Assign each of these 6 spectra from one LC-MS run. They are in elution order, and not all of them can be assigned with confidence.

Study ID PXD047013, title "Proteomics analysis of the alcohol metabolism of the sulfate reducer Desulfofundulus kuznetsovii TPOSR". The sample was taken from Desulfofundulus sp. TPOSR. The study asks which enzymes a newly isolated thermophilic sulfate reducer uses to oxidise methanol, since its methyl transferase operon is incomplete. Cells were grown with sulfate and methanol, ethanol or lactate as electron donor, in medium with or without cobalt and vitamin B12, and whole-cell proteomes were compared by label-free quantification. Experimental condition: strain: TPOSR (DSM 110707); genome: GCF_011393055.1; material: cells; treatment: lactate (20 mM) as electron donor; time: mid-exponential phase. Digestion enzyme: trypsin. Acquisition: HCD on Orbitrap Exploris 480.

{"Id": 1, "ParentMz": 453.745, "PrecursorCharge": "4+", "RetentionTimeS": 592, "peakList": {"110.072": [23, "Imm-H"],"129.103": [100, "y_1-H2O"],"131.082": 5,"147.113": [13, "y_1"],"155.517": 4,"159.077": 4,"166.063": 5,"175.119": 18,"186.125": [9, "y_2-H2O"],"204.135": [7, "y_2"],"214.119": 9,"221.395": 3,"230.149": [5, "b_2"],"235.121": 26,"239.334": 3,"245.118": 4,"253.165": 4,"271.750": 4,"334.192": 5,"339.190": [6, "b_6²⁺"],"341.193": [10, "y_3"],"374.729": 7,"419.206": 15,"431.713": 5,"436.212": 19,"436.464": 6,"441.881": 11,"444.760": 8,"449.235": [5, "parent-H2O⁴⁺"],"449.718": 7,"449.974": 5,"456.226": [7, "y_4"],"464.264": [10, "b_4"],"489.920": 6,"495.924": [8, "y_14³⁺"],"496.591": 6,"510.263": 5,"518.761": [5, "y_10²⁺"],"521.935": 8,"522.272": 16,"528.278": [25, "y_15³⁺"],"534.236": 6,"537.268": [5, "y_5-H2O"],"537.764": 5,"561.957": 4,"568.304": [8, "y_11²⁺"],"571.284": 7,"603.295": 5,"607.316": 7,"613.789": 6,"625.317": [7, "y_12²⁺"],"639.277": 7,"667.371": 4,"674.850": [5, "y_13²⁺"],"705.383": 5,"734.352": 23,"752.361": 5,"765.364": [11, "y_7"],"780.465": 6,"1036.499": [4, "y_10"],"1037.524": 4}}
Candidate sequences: {"TKPHVNVGTIGH[Oxidation]VDHGK": "45%", "TKPHVNVGTIGHVDH[Oxidation]GK": "10%"}
Precursor neutral mass: 1810.951 Da

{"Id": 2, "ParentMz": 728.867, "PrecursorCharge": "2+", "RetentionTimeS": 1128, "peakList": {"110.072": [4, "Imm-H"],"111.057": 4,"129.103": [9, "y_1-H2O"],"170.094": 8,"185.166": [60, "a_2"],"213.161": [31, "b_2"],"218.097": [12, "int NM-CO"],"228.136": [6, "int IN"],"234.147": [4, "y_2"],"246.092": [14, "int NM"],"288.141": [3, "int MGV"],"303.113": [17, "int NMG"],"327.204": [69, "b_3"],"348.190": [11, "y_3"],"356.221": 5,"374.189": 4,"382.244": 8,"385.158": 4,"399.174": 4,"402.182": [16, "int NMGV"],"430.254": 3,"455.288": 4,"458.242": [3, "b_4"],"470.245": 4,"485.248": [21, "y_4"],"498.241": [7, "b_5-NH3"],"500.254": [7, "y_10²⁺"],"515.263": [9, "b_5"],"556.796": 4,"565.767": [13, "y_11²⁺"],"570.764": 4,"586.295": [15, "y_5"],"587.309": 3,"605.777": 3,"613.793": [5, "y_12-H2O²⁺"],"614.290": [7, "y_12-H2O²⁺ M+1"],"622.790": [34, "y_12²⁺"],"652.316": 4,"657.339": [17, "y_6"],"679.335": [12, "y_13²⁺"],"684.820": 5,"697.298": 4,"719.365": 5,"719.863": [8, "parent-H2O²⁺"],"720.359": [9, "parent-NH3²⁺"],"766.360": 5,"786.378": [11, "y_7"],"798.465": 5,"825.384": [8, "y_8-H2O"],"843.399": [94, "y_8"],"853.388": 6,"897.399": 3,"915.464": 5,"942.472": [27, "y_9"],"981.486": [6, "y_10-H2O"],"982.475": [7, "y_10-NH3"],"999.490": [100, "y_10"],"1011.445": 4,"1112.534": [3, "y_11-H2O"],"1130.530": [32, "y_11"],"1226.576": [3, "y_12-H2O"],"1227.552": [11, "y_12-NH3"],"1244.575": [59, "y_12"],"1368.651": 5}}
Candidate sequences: {"VINMGVGEATHNSK": "99%"}
Elemental formula: C60H101N19O21S
Calculated monoisotopic mass: 1455.7140 Da
Share of listed intensity explained: 87%
Backbone bonds with an ion: 12 of 13
Precursor neutral mass: 1455.719 Da
Order not fixed by the main ion series: S13-K14

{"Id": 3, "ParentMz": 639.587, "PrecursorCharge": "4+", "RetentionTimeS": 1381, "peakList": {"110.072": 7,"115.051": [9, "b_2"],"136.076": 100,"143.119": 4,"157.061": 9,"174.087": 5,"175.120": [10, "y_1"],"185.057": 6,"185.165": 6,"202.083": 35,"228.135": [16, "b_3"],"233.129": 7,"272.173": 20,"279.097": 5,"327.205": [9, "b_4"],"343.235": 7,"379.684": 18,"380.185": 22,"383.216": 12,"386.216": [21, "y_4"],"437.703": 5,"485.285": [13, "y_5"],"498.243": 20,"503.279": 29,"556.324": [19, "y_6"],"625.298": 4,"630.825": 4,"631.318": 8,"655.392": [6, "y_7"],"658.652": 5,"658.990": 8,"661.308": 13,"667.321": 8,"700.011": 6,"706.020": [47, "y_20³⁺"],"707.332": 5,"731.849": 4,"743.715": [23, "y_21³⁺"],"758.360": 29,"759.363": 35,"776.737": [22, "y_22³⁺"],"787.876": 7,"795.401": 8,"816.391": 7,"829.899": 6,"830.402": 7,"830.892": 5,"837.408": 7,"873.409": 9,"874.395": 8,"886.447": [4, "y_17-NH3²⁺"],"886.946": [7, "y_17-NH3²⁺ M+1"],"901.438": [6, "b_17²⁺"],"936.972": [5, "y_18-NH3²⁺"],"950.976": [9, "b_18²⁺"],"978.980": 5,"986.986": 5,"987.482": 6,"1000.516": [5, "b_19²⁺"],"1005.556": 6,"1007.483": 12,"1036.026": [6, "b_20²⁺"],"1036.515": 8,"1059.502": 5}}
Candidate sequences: {"GGIVLPETAKEKPQEGEVVAVGPGR, carrying a calcium ion in place of two protons (+37.947 Da) at an undetermined site": "40%"}
Precursor neutral mass: 2554.319 Da

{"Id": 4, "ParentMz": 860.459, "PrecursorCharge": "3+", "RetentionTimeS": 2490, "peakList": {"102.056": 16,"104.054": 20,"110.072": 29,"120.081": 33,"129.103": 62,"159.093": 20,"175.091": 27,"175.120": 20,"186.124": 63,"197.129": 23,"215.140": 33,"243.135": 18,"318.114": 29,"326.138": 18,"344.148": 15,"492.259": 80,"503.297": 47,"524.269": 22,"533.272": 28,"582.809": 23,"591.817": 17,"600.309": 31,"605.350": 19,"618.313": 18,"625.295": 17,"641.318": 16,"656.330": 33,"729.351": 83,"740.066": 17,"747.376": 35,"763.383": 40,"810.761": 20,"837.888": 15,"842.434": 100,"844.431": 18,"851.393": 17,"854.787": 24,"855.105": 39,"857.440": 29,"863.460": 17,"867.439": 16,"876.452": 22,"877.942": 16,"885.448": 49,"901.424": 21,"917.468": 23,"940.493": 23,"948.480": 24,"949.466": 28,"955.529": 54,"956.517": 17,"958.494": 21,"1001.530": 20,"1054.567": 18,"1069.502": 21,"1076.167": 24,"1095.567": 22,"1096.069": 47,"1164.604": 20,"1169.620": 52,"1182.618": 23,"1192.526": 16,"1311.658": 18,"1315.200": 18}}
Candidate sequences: unidentified
Precursor neutral mass: 2578.355 Da

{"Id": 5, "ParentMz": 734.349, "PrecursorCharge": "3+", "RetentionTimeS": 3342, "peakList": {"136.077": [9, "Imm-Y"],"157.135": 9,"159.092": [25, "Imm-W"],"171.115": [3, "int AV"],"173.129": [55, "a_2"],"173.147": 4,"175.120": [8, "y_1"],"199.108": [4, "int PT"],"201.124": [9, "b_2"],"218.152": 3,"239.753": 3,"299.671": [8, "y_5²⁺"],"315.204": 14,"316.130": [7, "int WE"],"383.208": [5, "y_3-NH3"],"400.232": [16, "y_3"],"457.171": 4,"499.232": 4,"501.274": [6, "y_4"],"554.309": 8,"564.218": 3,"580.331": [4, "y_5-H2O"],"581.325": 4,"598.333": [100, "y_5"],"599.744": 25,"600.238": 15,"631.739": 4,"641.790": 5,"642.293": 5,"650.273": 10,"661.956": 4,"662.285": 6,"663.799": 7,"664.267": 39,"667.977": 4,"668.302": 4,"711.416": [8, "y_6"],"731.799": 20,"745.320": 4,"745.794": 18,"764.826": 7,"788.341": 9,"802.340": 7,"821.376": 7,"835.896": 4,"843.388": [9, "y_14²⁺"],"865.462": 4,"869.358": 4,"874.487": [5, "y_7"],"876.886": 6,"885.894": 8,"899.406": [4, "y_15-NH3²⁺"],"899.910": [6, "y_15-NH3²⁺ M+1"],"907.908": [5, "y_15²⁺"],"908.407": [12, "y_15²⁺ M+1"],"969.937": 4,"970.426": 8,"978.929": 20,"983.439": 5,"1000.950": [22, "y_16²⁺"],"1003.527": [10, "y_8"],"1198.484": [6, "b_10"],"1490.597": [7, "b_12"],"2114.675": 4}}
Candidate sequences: {"SIWELM[Oxidation]DAVDEYIPTPQR, carrying a sodium ion in place of a proton (+21.982 Da) at an undetermined site": "75%", "SIW[Oxidation]ELMDAVDEYIPTPQR plus a sodium ion in place of a proton (+21.982 Da), site not determined": "15%"}
Precursor neutral mass: 2200.025 Da

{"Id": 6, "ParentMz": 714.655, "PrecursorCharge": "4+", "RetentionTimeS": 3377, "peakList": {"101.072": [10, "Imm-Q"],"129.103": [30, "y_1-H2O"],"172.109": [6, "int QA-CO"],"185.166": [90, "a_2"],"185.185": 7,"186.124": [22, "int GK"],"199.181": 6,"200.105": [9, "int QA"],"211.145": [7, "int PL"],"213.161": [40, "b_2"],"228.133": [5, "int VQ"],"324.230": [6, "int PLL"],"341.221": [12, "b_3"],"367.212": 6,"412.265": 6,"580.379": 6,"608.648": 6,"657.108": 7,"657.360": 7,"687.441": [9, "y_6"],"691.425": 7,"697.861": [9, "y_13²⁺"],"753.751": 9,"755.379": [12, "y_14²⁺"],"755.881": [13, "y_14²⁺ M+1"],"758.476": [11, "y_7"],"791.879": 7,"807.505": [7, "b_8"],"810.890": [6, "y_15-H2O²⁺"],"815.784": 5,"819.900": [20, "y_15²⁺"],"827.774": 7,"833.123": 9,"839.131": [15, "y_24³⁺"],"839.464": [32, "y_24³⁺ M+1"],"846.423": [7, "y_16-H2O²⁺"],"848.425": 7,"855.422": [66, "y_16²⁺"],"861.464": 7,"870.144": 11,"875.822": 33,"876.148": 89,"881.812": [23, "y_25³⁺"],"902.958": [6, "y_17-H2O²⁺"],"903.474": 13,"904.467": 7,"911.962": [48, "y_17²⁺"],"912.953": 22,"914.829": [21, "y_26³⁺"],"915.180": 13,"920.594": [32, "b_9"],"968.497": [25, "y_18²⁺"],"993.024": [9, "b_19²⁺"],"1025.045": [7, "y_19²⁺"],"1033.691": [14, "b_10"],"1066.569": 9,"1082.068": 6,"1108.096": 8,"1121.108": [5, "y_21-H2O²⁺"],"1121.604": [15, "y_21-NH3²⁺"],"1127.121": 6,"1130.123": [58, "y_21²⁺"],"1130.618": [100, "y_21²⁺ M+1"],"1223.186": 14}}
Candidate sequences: {"IVQAGKPLLIIAEDVEGEALATLVLNK, carrying a calcium ion in place of two protons (+37.947 Da) at an undetermined site": "90%"}
Precursor neutral mass: 2854.591 Da